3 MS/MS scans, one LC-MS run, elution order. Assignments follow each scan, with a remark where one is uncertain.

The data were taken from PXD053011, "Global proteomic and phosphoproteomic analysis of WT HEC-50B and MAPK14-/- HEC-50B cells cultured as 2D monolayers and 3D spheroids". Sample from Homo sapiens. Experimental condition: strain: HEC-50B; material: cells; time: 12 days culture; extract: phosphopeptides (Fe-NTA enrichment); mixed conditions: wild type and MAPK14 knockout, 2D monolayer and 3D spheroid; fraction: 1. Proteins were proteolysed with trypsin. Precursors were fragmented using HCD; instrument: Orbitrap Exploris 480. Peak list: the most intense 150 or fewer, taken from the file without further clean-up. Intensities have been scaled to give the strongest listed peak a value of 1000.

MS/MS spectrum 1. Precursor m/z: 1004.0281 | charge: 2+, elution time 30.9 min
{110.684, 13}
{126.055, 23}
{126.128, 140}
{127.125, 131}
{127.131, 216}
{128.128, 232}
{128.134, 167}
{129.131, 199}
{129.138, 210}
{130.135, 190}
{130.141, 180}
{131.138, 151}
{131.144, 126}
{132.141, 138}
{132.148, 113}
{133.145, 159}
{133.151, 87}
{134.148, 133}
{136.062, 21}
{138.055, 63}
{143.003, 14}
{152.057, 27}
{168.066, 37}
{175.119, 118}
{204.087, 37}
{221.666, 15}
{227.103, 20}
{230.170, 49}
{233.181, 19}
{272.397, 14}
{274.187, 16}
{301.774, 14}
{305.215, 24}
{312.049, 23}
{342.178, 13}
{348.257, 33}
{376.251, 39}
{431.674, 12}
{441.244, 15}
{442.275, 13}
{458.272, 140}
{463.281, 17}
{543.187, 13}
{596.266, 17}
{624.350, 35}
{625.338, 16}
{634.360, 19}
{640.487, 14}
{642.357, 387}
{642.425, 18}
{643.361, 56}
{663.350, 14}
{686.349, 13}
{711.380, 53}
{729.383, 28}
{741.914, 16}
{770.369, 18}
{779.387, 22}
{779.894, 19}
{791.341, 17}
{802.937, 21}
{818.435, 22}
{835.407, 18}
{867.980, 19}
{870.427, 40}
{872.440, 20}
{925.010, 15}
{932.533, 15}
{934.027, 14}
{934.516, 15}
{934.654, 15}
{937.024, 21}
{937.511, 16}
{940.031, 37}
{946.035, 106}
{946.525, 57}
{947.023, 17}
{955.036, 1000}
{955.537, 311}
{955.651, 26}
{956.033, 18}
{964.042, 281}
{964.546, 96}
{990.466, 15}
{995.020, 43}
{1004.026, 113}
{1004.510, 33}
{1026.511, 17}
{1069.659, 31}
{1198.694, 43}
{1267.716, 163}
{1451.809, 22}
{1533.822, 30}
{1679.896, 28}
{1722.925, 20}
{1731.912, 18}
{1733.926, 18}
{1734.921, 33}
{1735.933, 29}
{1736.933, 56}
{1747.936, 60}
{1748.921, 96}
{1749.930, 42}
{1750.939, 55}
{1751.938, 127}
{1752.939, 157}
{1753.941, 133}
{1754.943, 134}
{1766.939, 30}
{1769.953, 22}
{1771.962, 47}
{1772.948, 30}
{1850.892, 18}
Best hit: [+304.2071]-ASSSK[+304.2071]ES[+79.9663]PSPSVR
Confidence: 99%
Alternatives: none
Peak annotations: 955.036 prec-H3PO4++, 642.357 y_6, 955.537 prec-H3PO4++ M+1, 128.128 tag reporter, 127.131 tag reporter, 129.138 tag reporter, 129.131 tag reporter, 130.135 tag reporter, 130.141 tag reporter, 128.134 tag reporter, 1267.716 b_7-H3PO4, 133.145 tag reporter, 131.138 tag reporter, 458.272 y_4, 126.128 tag reporter, 132.141 tag reporter, 134.148 tag reporter, 127.125 tag reporter, 131.144 tag reporter, 175.119 y_1, 132.148 tag reporter, 1004.026 prec++, 133.151 tag reporter, 643.361 y_6 M+1, 711.380 y_7-H3PO4, 995.020 prec-H2O++, 1198.694 b_6, 376.251 b_1, 624.350 y_6-H2O, 348.257 a_1, 1069.659 b_5, 1533.822 y_12-H3PO4, 305.215 whole tag, 1451.809 b_9-H3PO4, 634.360 b_7-H3PO4++, 867.980 b_12-H3PO4++, 956.033 prec-H3PO4++ M+2, 791.341 y_7-H2O, 463.281 b_2, 274.187 y_2, 441.244 y_4-NH3

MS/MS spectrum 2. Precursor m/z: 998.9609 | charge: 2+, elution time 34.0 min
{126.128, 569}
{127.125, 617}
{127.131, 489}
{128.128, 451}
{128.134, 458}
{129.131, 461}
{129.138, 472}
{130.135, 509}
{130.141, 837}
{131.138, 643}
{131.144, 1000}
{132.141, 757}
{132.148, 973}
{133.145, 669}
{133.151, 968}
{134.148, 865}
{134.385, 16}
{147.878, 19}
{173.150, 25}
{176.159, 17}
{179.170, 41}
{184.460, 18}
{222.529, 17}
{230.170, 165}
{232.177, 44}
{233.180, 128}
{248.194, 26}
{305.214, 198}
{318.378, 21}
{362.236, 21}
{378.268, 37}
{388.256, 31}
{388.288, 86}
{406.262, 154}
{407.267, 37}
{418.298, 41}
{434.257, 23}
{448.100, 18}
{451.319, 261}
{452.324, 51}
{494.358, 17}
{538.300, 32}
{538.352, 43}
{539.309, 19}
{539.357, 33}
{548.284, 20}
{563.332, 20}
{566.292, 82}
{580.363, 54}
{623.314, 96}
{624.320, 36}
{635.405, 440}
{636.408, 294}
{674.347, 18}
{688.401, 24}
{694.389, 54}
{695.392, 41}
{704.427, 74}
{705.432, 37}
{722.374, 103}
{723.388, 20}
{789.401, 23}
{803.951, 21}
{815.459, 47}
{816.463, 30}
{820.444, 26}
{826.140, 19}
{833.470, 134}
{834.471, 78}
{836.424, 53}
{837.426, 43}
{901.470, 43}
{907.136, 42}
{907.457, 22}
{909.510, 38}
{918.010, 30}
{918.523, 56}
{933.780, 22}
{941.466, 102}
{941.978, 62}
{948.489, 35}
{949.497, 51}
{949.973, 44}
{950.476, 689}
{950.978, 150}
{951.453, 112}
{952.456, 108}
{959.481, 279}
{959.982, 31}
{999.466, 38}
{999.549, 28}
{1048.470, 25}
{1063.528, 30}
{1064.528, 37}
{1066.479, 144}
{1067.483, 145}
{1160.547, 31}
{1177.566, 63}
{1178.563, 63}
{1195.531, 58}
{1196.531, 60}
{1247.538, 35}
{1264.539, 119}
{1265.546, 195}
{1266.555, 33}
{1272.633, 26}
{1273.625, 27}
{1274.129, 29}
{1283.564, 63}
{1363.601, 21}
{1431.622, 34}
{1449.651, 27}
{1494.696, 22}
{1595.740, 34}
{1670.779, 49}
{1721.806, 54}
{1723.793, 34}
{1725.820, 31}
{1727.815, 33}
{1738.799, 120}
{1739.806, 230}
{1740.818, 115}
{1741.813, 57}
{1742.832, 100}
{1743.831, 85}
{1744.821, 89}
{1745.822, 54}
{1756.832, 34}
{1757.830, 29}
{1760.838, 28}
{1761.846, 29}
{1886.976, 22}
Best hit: [+304.2071]-TC[+57.0215]GVNDDES[+79.9663]PSK[+304.2071]
Confidence: 99%
Alternatives: none
Peak annotations: 131.144 tag reporter, 132.148 tag reporter, 133.151 tag reporter, 134.148 tag reporter, 130.141 tag reporter, 132.141 tag reporter, 133.145 tag reporter, 131.138 tag reporter, 127.125 tag reporter, 126.128 tag reporter, 130.135 tag reporter, 127.131 tag reporter, 129.138 tag reporter, 129.131 tag reporter, 128.134 tag reporter, 128.128 tag reporter, 635.405 y_3, 636.408 y_3 M+1, 451.319 y_1, 305.214 whole tag, 406.262 b_1, 1067.483 b_7 M+1, 1066.479 b_7, 833.470 y_5-H3PO4, 1264.539 b_9-H3PO4, 951.453 b_6, 952.456 b_6 M+1, 623.314 b_3, 566.292 b_2, 834.471 y_5-H3PO4 M+1, 704.427 y_4-H3PO4, 1177.566 y_8-H3PO4, 1178.563 y_8-H3PO4 M+1, 1196.531 b_8 M+1, 1195.531 b_8, 836.424 b_5, 452.324 y_1 M+1, 949.973 prec-H3PO4++, 837.426 b_5 M+1, 538.352 y_2, 705.432 y_4-H3PO4 M+1, 407.267 b_1 M+1, 1064.528 y_7-H3PO4 M+1, 378.268 a_1, 624.320 b_3 M+1, 948.489 y_6-H3PO4, 1431.622 y_10, 538.300 a_2, 1063.528 y_7-H3PO4, 1048.470 b_7-H2O, 548.284 b_2-H2O

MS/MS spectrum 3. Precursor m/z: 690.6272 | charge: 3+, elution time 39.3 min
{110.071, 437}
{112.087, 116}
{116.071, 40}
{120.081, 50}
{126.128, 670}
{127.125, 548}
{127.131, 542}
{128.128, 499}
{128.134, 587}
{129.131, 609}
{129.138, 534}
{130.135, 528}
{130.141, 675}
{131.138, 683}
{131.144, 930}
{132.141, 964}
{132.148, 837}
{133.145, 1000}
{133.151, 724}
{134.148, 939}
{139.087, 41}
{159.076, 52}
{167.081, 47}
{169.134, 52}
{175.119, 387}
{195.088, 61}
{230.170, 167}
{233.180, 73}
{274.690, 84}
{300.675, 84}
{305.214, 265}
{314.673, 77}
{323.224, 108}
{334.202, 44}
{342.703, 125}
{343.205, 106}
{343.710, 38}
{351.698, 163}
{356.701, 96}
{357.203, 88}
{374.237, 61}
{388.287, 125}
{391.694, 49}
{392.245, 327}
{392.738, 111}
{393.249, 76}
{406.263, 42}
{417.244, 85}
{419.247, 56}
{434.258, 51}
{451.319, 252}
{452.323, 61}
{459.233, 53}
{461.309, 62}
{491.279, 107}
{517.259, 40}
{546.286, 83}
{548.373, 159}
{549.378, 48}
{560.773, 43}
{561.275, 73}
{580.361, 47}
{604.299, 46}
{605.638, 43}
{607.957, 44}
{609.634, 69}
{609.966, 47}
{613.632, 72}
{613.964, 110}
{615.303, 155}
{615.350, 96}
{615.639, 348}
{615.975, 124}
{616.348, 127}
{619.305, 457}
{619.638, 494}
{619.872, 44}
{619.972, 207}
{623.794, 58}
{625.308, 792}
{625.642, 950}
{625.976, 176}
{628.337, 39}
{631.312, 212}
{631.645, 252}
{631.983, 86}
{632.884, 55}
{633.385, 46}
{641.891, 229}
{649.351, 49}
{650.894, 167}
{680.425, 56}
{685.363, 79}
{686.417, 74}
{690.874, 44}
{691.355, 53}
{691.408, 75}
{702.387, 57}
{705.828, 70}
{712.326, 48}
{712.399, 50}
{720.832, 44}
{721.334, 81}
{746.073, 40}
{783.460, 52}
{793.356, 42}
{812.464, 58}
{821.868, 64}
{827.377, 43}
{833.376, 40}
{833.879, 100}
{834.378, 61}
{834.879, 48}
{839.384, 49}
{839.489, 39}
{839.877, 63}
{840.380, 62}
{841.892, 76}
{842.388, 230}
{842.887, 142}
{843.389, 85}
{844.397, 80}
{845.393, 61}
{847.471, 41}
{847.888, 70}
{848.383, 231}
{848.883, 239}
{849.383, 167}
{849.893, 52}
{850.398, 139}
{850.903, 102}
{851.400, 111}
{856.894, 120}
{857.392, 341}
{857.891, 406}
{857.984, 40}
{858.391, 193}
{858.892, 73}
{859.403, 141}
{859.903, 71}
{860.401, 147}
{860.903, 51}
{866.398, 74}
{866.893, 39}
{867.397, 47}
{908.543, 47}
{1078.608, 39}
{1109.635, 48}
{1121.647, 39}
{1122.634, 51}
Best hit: [+304.2071]-EGHGS[+79.9663]SS[+79.9663]FDRELER
Confidence: 65%
Alternatives: [+304.2071]-EGHGS[+79.9663]S[+79.9663]SFDRELER 25%; [+304.2071]-EGHGSS[+79.9663]S[+79.9663]FDRELER 10%
Too few site-determining ions to place the modification firmly.
Peak annotations under the best match: 133.145 tag reporter, 132.141 tag reporter, 134.148 tag reporter, 131.144 tag reporter, 132.148 tag reporter, 133.151 tag reporter, 131.138 tag reporter, 130.141 tag reporter, 126.128 tag reporter, 129.131 tag reporter, 128.134 tag reporter, 127.125 tag reporter, 127.131 tag reporter, 129.138 tag reporter, 130.135 tag reporter, 128.128 tag reporter, 110.071 H immonium, 175.119 y_1, 305.214 whole tag, 351.698 y_5++, 112.087 R-NH3 immonium, 491.279 b_2, 417.244 y_3, 546.286 y_4, 685.363 b_4, 314.673 b_3++, 702.387 y_5, 434.258 b_1, 120.081 F immonium, 560.773 y_9-H3PO4++, 406.263 a_1, 517.259 y_8-H3PO4++, 628.337 b_3